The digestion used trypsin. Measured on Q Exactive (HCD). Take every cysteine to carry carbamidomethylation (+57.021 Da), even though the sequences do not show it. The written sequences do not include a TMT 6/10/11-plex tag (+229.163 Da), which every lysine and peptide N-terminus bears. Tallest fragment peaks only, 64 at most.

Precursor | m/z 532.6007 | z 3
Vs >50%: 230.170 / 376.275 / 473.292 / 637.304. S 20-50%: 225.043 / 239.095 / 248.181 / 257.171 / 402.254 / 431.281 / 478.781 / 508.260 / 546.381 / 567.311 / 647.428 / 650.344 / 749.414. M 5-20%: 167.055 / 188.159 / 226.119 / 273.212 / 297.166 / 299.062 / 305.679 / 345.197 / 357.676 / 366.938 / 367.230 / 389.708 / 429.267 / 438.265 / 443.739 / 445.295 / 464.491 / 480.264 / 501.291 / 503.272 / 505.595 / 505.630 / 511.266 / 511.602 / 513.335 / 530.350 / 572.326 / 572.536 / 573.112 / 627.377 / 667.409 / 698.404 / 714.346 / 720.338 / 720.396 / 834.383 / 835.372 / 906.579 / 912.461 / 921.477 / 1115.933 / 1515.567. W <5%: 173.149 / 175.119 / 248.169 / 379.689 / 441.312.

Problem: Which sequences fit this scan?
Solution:
- DYEM(ox)NANHK [near certain]

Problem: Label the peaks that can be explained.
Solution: 230.170 is whole tag, 376.275 is y1, 637.304 is b3, 257.171 is y2++, 508.260 is b2, 513.335 is y2, 345.197 is b1, 720.338 is b4-CH4SO, 834.383 is b5-CH4SO, 627.377 is y3, 480.264 is a2, 511.602 is parent-CH4SO+++ M+1, 511.266 is parent-CH4SO+++, 305.679 is y3-NH3++

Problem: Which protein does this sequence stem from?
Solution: SAFB-like transcription modulator (SLTM, Q9NWH9), residues 296 to 304.

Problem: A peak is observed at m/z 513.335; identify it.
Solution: m/z 513.335 is assigned as y2, that is, the last 2 residues (HK), charge 1+.

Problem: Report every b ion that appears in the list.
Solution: b1, b2 and b3.